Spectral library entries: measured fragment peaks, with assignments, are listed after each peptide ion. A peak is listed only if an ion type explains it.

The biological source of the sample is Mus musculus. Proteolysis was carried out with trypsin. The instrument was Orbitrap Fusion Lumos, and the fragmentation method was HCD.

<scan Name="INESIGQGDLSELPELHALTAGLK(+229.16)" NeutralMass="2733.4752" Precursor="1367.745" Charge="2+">
<moz>173.128 183.113 186.087 201.123 209.103 211.108 217.082 226.082 227.103 228.134 230.170 244.093 251.150 299.171 301.115 312.155 313.114 322.188 330.166 331.125 340.151 340.187 357.177 358.136 376.276 386.204 426.199 427.182 444.209 477.246 489.360 539.283 546.382 548.283 617.419 661.367 718.466 782.370 831.550 902.587 1039.646 1040.649 1152.730 1153.733 1281.775 1360.813 1378.825 1491.910 1492.914 1707.983</moz>
<height>7 6 12 10 17 8 9 13 14 42 37 27 7 6 11 16 41 13 12 19 8 17 26 14 74 6 53 16 22 17 23 14 87 25 70 23 95 9 76 100 74 74 28 33 6 6 78 14 21 5</height>
<assignment>"int(SI-CO)" "int(SI-H2O)" "int(GQ)" "int(SI)" "int(HA)" "b2-NH3+" "int(ES)" "int(NE-H2O)" "int(PE)" "b2+" "tag ion" "int(NE)" "int(LH)" "int(IGQ)" "int(QGD)" "int(ESI-H2O)" "int(NES-H2O)" "int(LHA)" "int(ESI)" "int(NES)" "b3-NH3+" "int(ELP)" "b3+" "int(GQGD)" "y1+" "int(SIGQ)" "b4-H2O+" "b4-NH3+" "b4+" "int(PELH)" "y2+" "b5-H2O+" "y3+" "int(PELHA)" "y4+" "int(PELHAL)" "y5+" "b8-NH3+" "y6+" "y7+" "y8+" "y8+ isotope" "y9+" "y9+ isotope" "y10+" "y11-H2O+" "y11+" "y12+" "y12+ isotope" "y14+"</assignment>
</scan>
Assignment confidence: secure

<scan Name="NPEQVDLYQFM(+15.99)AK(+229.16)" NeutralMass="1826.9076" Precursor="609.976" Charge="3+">
<moz>120.081 136.076 184.108 195.076 199.108 200.139 201.123 212.103 227.102 228.134 229.118 230.170 240.098 258.108 265.678 292.129 295.111 297.678 323.135 324.119 341.146 343.161 355.161 376.276 447.313 451.194 452.178 454.230 469.204 530.350 551.246 568.273 569.257 594.348 665.288 677.418 682.342 683.299 741.416 768.389 778.374 779.359 796.384 805.477 852.448 869.475 959.447 960.450</moz>
<height>43 88 3 10 4 3 6 11 9 2 3 24 7 3 13 7 3 3 6 7 11 6 26 59 100 2 6 8 14 44 9 11 13 18 4 44 5 26 14 4 3 7 14 6 2 2 4 5</height>
<assignment>"immonium F" "immonium Y" "a2+" "b2-NH3+" "int(PE-CO)" "int(QV-CO)" "int(DL-CO)" "b2+" "int(PE)" "int(QV)" "int(DL)" "tag ion" "int(EQ-H2O)" "int(EQ)" "y3-CH4SO++" "int(YQ)" "int(FM(+15.99))" "y3++" "b3-H2O+" "b3-NH3+" "b3+" "int(QVD)" "int(PEQ)" "y1+" "y2+" "b4-H2O+" "b4-NH3+" "int(PEQV)" "b4+" "y3-CH4SO+" "b5-NH3+" "b5+" "int(PEQVD)" "y3+" "b6-H2O+" "y4-CH4SO+" "int(PEQVDL)" "b6+" "y4+" "a7+" "b7-H2O+" "b7-NH3+" "b7+" "y5-CH4SO+" "y5-NH3+" "y5+" "b8+" "b8+ isotope"</assignment>
</scan>
Assignment confidence: secure

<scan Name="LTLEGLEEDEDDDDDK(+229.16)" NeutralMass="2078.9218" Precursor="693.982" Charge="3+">
<moz>143.118 171.113 187.071 187.144 197.129 203.066 215.139 217.082 227.066 230.170 231.061 231.098 241.082 243.134 245.077 246.156 259.093 282.145 300.156 310.213 326.171 342.094 344.182 346.088 356.109 360.104 374.120 376.276 401.203 429.199 439.256 457.266 486.293 491.303 496.277 514.288 588.319 606.330 609.361 703.347 721.357 738.403 818.374 836.384 933.400 951.410 1062.444 1080.454 1195.478</moz>
<height>7 10 4 12 14 11 19 10 13 35 17 3 10 13 19 15 6 4 18 15 5 7 5 7 9 6 4 100 6 5 3 3 5 78 15 6 6 64 6 8 39 4 9 23 10 22 6 5 5</height>
<assignment>"int(GL-CO)" "int(GL)" "int(EG)" "a2+" "b2-H2O+" "int(DD-CO)" "b2+" "int(ED-CO)" "int(ED-H2O)" "tag ion" "int(DD)" "int(EE-CO)" "int(EE-H2O)" "int(LE)" "int(ED)" "y2++" "int(EE)" "int(LEG-H2O)" "int(LEG)" "b3-H2O+" "int(TLE-H2O)" "int(DED-H2O)" "int(TLE)" "int(DDD)" "int(EED-H2O)" "int(DED)" "int(EED)" "y1+" "int(TLEG)" "int(EGLE)" "b4-H2O+" "b4+" "a5+" "y2+" "b5-H2O+" "b5+" "y3-H2O+" "y3+" "b6-H2O+" "y4-H2O+" "y4+" "b7-H2O+" "y5-H2O+" "y5+" "y14++" "y6+" "y7-H2O+" "y7+" "y8+"</assignment>
</scan>
Assignment confidence: secure

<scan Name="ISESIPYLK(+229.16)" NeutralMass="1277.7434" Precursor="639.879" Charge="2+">
<moz>136.076 173.128 183.113 189.087 199.071 201.123 217.082 230.170 233.128 261.123 286.103 304.114 312.155 330.166 374.207 375.242 376.276 389.203 399.187 417.198 489.360 652.423 731.465 749.476 862.559 949.591</moz>
<height>2 6 4 1 4 10 6 10 6 5 20 8 7 2 1 2 22 2 15 4 21 14 1 100 2 2</height>
<assignment>"immonium Y" "a2+" "b2-H2O+" "int(SE-CO)" "int(SE-H2O)" "b2+" "int(SE)" "tag ion" "int(PY-CO)" "int(PY)" "int(SES-H2O)" "int(SES)" "b3-H2O+" "b3+" "int(IPY)" "y4++" "y1+" "a4+" "b4-H2O+" "b4+" "y2+" "y3+" "y4-H2O+" "y4+" "y5+" "y6+"</assignment>
</scan>
Assignment confidence: secure